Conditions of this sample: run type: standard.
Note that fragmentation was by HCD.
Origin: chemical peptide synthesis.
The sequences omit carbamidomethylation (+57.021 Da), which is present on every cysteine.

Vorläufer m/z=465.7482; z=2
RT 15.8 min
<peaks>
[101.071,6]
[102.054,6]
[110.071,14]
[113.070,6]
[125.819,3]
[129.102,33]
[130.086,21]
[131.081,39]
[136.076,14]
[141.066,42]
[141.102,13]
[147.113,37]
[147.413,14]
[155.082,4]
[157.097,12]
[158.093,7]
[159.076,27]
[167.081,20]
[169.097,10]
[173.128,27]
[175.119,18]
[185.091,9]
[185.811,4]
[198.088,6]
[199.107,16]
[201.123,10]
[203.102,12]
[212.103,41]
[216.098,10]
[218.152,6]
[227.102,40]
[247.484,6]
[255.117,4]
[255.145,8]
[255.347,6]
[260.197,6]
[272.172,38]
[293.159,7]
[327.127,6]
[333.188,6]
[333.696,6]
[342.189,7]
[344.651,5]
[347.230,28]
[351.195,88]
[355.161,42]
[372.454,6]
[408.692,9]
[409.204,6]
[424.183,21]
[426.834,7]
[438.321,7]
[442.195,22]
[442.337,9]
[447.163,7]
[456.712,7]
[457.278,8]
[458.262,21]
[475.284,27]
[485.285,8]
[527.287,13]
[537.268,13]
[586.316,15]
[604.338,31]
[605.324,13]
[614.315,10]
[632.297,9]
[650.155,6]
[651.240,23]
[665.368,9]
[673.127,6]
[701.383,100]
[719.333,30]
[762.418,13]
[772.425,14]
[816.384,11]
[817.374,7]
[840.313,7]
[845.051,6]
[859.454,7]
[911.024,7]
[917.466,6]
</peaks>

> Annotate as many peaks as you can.
147.113 y1 +K
260.197 y2 +L
347.230 y3 +S
475.284 y4 +Q
701.383 y6 +PE
351.195 y6^2
772.425 y7 +A
859.454 y8 +S
159.076 b2 +AS
129.102 y1-H2O
130.086 y1-NH3
457.278 y4-H2O
458.262 y4-NH3
586.316 y5-H2O
342.189 y6-H2O^2
141.066 b2-H2O
212.103 b3-H2O
131.081 a2
141.102 internal AP-CO
169.097 internal AP
173.128 internal SL-CO
198.088 internal QS-H2O
199.107 internal PE-CO
201.123 internal SL
216.098 internal QS
227.102 internal PE
355.161 internal PEQ
442.195 internal PEQS
101.071 immonium Q
102.054 immonium E

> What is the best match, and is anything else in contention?
ASAPEQSLK
Est. probability: 0.99
Alternatives: none close

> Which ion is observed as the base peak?
The ion y6 accounts for m/z 701.383: the last 6 residues (PEQSLK), charge 1+.

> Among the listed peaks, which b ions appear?
b2.

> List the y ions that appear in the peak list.
y1, y2, y3, y4, y6, y7 and y8.

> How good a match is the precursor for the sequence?
The m/z should be 465.7482 in theory, so the error is 0.0 ppm.